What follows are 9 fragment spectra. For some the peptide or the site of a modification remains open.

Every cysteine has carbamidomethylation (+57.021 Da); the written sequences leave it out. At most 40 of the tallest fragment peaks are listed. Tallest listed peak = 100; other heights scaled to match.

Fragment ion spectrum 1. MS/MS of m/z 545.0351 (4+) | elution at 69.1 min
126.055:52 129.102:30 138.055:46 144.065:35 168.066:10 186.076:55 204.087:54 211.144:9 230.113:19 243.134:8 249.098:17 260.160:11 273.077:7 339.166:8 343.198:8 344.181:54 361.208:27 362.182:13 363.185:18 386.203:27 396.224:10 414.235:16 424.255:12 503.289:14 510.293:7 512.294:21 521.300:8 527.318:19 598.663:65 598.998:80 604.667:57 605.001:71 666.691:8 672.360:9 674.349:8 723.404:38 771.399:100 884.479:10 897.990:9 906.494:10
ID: no confident match

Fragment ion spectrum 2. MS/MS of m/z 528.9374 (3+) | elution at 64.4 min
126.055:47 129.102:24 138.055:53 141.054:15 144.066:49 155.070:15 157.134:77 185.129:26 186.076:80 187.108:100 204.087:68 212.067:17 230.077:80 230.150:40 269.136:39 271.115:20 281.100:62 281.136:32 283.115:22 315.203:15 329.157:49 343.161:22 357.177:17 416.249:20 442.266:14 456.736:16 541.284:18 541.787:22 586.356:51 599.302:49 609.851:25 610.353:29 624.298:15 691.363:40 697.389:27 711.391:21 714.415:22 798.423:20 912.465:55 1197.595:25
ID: ALDGINSGITHAGR and O-linked sugar of composition HexNAc1 (+203.079 Da), position not fixed by the fragments (prob. 90%)
Assigned peaks:
541.284,y5
711.391,y7 +GI
798.423,y8 +S
912.465,y9 +N
456.736,y9^2
541.787,y11^2 +GI
1197.595,y12 +D
599.302,y12^2
185.129,b2 +AL
357.177,b4 +DG
157.134,a2
138.055,HexNAc fragment
144.066,HexNAc fragment
186.076,HexNAc-H2O
204.087,HexNAc
691.363,Y0^2

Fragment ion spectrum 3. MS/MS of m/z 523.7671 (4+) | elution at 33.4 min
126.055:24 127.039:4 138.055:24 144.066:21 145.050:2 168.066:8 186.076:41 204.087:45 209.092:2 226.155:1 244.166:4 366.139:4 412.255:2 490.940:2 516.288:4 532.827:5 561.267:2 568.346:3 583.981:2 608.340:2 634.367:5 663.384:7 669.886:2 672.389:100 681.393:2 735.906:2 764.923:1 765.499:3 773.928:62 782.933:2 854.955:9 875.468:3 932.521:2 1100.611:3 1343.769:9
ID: EPAPTTPKKPAPK, carrying O-linked sugar of composition HexNAc2Hex2 (+730.264 Da) at an undetermined site (prob. 90%)
Assigned peaks:
244.166,y2 +PK
412.255,y4 +PA
765.499,y7 +PKK
532.827,y10^2 +PTT
568.346,y11^2 +A
608.340,b12^2
226.155,y2-H2O
209.092,b2-H2O
932.521,b9-H2O
1100.611,b11-H2O
138.055,HexNAc fragment
144.066,HexNAc fragment
168.066,HexNAc-2H2O
186.076,HexNAc-H2O
204.087,HexNAc
366.139,HexHexNAc
681.393,Y0^2
782.933,Y1^2

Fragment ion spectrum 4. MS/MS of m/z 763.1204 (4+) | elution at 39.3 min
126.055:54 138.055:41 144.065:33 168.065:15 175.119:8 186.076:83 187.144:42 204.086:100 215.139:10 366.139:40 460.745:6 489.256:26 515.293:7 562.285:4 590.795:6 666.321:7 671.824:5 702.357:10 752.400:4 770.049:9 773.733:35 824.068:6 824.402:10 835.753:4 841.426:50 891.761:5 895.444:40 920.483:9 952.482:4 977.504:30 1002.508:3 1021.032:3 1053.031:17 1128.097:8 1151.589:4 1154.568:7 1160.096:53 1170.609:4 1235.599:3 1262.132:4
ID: none found

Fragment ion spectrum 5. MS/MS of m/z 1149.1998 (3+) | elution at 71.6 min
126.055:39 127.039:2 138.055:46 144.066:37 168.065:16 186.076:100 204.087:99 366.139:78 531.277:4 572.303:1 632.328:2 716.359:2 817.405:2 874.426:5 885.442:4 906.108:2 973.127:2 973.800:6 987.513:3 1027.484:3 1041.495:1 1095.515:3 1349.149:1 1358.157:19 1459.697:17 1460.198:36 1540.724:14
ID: unknown

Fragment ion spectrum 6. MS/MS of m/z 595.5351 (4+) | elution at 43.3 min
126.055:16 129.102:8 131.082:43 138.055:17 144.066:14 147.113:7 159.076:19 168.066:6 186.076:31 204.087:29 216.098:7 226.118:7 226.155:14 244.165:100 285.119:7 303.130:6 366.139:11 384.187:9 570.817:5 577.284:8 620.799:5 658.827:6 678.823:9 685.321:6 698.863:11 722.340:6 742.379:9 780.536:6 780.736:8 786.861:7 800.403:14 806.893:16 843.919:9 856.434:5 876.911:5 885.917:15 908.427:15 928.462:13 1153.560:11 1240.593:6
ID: no reliable match

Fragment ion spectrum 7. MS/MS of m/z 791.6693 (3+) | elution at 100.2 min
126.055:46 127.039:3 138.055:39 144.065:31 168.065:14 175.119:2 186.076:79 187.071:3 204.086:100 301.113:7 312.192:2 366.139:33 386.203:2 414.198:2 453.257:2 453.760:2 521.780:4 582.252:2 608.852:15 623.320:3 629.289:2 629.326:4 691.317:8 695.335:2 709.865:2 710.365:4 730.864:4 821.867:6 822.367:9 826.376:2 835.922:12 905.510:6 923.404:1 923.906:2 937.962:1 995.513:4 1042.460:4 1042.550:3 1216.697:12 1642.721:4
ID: SSSPELSEMLEYDR, carrying O-linked sugar of composition HexNAc2Hex2 (+730.264 Da) at an undetermined site (prob. 90%)
Assigned peaks:
175.119,y1 +R
582.252,y4 +EYD
695.335,y5 +L
826.376,y6 +M
1042.460,y8 +SE
691.317,y11^2 +PEL
138.055,HexNAc fragment
144.065,HexNAc fragment
168.065,HexNAc-2H2O
186.076,HexNAc-H2O
204.086,HexNAc
366.139,HexHexNAc
821.867,Y0^2
923.404,Y1^2
1642.721,Y0
822.367,Y0^2 iso1
923.906,Y1^2 iso1

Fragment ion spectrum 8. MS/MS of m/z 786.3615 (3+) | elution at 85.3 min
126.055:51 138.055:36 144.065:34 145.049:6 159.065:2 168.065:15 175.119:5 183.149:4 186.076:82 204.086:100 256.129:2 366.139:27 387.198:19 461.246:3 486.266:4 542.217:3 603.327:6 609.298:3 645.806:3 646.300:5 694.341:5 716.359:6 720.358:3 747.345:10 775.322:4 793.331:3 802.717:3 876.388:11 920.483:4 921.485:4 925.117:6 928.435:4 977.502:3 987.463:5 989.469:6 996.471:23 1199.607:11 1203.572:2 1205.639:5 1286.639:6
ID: SGGSTTSQSPLLETCVPDR + O-linked sugar of composition HexNAc1Hex1 (+365.132 Da) (site open) (prob. 90%)
Assigned peaks:
175.119,y1 +R
387.198,y3 +PD
486.266,y4 +V
646.300,y5 +C
747.345,y6 +T
876.388,y7 +E
989.469,y8 +L
1199.607,y10 +PL
1286.639,y11 +S
793.331,b9
775.322,b9-H2O
138.055,HexNAc fragment
144.065,HexNAc fragment
168.065,HexNAc-2H2O
186.076,HexNAc-H2O
204.086,HexNAc
366.139,HexHexNAc
996.471,Y0^2

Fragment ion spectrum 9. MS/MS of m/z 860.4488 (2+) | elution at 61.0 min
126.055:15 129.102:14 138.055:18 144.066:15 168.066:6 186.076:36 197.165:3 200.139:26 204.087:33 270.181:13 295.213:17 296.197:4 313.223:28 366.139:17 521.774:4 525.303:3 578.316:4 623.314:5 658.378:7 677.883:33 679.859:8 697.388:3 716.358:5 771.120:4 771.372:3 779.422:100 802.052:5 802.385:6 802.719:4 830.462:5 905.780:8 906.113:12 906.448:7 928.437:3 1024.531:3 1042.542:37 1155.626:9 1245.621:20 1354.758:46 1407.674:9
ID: AKLPDATPTELAK and O-linked sugar of composition HexNAc1Hex1 (+365.132 Da), position not fixed by the fragments (prob. 90%)
Assigned peaks:
658.378,y6
830.462,y8 +AT
1042.542,y10 +PD
521.774,y10^2
1155.626,y11 +L
578.316,y11^2
200.139,b2 +AK
313.223,b3 +L
525.303,b5 +PD
697.388,b7 +AT
1024.531,b10 +PTE
129.102,y1-H2O
295.213,b3-H2O
296.197,b3-NH3
138.055,HexNAc fragment
144.066,HexNAc fragment
168.066,HexNAc-2H2O
186.076,HexNAc-H2O
204.087,HexNAc
366.139,HexHexNAc
677.883,Y0^2
779.422,Y1^2
1354.758,Y0

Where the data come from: The specimen is from Homo sapiens. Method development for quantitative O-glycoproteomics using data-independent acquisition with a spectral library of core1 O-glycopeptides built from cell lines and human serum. Serum digested with trypsin after RapiGest, reduction and alkylation; C18 cleanup; neuraminidase desialylation; Jacalin lectin weak affinity chromatography for T/Tn glycopeptides; high-pH fractionation; Orbitrap Fusion HCD DDA. Sample details: material: serum; depletion: top 12 abundant proteins depleted; extract: Jacalin lectin enrichment (T/Tn glycopeptides), high-pH fractionated. Proteins were proteolysed with trypsin. Spectra were recorded on Orbitrap Fusion using HCD fragmentation.